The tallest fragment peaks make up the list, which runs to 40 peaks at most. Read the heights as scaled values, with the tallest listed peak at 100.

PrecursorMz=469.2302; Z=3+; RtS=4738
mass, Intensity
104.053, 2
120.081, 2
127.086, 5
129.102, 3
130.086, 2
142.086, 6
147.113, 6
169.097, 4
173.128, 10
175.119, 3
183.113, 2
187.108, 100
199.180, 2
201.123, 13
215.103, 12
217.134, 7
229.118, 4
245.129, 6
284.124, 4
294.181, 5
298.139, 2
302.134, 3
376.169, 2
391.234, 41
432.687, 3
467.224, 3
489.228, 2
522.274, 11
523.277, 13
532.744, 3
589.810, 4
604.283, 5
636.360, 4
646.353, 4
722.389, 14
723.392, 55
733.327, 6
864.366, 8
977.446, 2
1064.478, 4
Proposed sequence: LDLSLMEHYER, probability 0.90
Modified residues: none
Elemental formula: C61H96N16O20S
Mass error: -1.4 ppm
Explained intensity: 15%
Bond coverage: 8 of 10
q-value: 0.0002
Order not fixed by the main ion series: L1-D2, Y9-E10
Fragment matches: 104.053 (immonium M), 175.119 (y1), 201.123 (a2), 229.118 (b2), 432.687 (y6^2+), 467.224 (y3), 489.228 (y7^2+), 532.744 (y8^2+), 604.283 (y4), 733.327 (y5), 864.366 (y6), 977.446 (y7), 1064.478 (y8)

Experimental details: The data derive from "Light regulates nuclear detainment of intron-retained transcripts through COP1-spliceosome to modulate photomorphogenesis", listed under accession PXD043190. The sample comes from Arabidopsis thaliana. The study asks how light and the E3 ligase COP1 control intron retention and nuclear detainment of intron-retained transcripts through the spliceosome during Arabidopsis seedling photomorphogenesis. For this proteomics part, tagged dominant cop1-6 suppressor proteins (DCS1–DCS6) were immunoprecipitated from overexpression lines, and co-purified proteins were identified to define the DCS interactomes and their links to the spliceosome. Recorded for this sample: genotype: DCS3 overexpression (HA tag); treatment: immunoprecipitation bait DCS3 (HA tag). Proteins were subjected to digestion with trypsin. Fragmentation by HCD; spectra measured on Orbitrap Fusion.